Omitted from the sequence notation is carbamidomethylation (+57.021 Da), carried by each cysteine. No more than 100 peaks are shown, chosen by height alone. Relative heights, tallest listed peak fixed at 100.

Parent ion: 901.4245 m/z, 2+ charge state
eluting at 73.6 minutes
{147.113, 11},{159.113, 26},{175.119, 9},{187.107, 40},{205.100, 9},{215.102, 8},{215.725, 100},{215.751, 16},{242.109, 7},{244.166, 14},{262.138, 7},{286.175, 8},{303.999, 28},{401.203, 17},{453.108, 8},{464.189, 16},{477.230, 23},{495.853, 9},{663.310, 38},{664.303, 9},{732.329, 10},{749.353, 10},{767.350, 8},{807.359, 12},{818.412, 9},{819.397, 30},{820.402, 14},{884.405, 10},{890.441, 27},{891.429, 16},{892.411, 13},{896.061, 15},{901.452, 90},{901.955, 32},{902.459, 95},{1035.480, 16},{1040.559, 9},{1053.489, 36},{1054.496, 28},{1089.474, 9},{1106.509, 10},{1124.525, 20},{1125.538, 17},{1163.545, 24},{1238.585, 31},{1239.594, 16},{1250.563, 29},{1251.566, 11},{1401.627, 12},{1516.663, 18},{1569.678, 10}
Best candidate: SVVDYNAYAGVWSQDK
Posterior probability: 99%
Molecular formula: C81H116N20O27 | Error: +1.4 ppm | Intensity explained: 45% | Backbone bonds with an ion: 12 of 15 | Species: Bos taurus | Order taken from the database: S1-V2, G10-V11, S13-Q14
Interpreted peaks:
ion	m/z
y1 +K	147.11
y2 +D	262.14
y4 +SQ	477.23
y5 +W	663.31
y7 +GV	819.40
y8 +A	890.44
y9 +Y	1053.49
y10 +A	1124.53
y11 +N	1238.59
y12 +Y	1401.63
y13 +D	1516.66
b2 +SV	187.11
b3 +V	286.18
b4 +D	401.20
b7 +YNA	749.35
y9-H2O	1035.48
y10-H2O	1106.51
b7-NH3	732.33
a2	159.11
p-H2O^2	892.41
internal VD	215.10
y7+i	820.40
y9+i	1054.50
y10+i	1125.54
y11+i	1239.59

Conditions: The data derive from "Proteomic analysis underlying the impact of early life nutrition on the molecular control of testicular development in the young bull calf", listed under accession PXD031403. This sample is of Bos taurus origin. Sample conditions: material: testes parenchyma. Digestion was done with trypsin. Note that the data were acquired on Q Exactive with HCD fragmentation.